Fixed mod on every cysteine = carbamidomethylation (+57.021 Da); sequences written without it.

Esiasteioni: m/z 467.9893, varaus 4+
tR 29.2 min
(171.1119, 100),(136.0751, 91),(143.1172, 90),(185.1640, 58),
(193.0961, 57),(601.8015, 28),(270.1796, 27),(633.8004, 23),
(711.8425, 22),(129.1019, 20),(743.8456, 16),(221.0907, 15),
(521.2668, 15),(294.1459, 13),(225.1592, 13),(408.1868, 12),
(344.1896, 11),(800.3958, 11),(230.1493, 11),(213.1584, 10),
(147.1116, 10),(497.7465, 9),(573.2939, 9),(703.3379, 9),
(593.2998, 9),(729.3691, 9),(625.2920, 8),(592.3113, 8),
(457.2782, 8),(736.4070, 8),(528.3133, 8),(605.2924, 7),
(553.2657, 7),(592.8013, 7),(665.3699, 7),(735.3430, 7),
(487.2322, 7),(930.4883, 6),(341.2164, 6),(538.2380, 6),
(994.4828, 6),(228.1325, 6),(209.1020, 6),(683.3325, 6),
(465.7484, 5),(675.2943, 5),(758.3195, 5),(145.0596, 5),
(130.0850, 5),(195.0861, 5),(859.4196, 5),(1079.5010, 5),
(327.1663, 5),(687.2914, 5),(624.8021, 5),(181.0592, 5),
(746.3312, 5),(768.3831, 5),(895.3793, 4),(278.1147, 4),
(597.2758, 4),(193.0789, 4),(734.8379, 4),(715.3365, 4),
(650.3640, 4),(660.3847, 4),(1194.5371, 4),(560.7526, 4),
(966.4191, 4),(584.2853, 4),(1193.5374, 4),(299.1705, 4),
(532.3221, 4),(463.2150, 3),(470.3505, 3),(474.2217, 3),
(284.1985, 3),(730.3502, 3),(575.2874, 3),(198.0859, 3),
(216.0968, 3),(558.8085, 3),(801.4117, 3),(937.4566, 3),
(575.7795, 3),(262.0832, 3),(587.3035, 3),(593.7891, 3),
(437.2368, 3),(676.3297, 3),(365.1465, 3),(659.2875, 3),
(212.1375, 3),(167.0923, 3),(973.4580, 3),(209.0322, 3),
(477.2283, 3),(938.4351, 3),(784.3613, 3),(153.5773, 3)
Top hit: VAVIGYGSQGHAHALNM[Oxidation]K (0.99)
Molecular formula: C81H129N25O24S; Backbone bonds with an ion: 15 of 17; Protein: Ketol-acid reductoisomerase (NADP(+)) (ilvC, A0A0K2G8M2); Protein positions: 19-36; Residues the ladder does not order: V1-A2, S8-Q9
Peak labels: {"129.1019": "y(1)-H2O", "130.0850": "y(1)-NH3", "136.0751": "Imm-Y", "143.1172": "a(2)", "145.0596": "internal GS", "147.1116": "y(1)", "167.0923": "internal GH-CO", "171.1119": "b(2)", "185.1640": "internal VI-CO", "193.0961": "internal GY-CO", "195.0861": "internal GH", "198.0859": "internal SQ-H2O", "209.1020": "internal HA", "213.1584": "internal VI", "216.0968": "internal SQ", "221.0907": "internal GY", "228.1325": "internal LN", "230.1493": "y(2)-CH4SO", "262.0832": "internal NM[Oxidation]", "270.1796": "b(3)", "278.1147": "internal GYG", "294.1459": "y(2)", "299.1705": "internal ALN", "341.2164": "internal AVIG", "344.1896": "y(3)-CH4SO", "365.1465": "internal GYGS", "408.1868": "y(3)", "457.2782": "y(4)-CH4SO", "465.7484": "y(9)-CH4SO^2+", "477.2283": "y(13)^3+", "497.7465": "y(9)^2+", "521.2668": "y(4)", "528.3133": "y(5)-CH4SO", "553.2657": "y(10)-NH3^2+", "573.2939": "y(11)-CH4SO^2+", "575.2874": "y(5)-NH3", "592.3113": "y(5)", "601.8015": "y(12)-CH4SO^2+", "605.2924": "y(11)^2+", "624.8021": "y(12)-H2O^2+", "625.2920": "y(12)-NH3^2+", "633.8004": "y(12)^2+", "665.3699": "y(6)-CH4SO", "683.3325": "y(13)-CH4SO^2+", "711.8425": "y(14)-CH4SO^2+", "715.3365": "y(13)^2+", "729.3691": "y(6)", "734.8379": "y(14)-H2O^2+", "735.3430": "y(14)-NH3^2+", "736.4070": "y(7)-CH4SO", "743.8456": "y(14)^2+", "800.3958": "y(7)", "930.4883": "y(9)-CH4SO", "937.4566": "y(8)", "994.4828": "y(9)"}

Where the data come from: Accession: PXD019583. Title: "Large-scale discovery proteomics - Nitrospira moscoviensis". In terms of species, the sample is from Nitrospira moscoviensis. Recorded for this sample: run type: fraction series; strain: M-1; genome: NZ_CP011801.1; material: cells; medium: NOB mineral salts medium with nitrite; setting: membrane bioreactor, steady state; extract: soluble protein fraction, high pH reversed-phase fractionated; fraction: high pH fraction 6. Peptides were produced with trypsin as the protease. Measured on Q Exactive.